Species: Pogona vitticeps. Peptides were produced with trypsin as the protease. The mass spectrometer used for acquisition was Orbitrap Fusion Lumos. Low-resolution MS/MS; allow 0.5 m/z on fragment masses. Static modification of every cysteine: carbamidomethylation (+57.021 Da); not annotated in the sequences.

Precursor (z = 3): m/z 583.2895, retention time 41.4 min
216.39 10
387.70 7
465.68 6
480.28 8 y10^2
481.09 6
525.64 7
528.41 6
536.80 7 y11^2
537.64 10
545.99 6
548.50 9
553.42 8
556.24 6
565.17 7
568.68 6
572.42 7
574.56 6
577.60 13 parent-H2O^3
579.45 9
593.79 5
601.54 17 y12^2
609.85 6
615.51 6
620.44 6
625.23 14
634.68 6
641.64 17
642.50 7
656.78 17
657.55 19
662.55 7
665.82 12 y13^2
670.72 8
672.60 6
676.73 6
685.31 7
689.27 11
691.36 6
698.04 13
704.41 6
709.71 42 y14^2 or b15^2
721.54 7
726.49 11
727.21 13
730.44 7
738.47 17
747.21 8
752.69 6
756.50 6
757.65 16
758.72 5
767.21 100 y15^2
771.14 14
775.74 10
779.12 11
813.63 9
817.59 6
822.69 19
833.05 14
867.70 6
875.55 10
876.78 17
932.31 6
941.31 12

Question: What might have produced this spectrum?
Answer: SQDSEEISVTGGGGLRR (secure, 99%)

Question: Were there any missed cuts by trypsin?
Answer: Missed cleavage count: 1; located after R16.

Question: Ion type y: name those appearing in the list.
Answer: y10, y11, y12, y13 and y15.

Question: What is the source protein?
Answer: Protein piccolo isoform X3 (PCLO, A0ABM5GGW9), residues 1731 to 1747.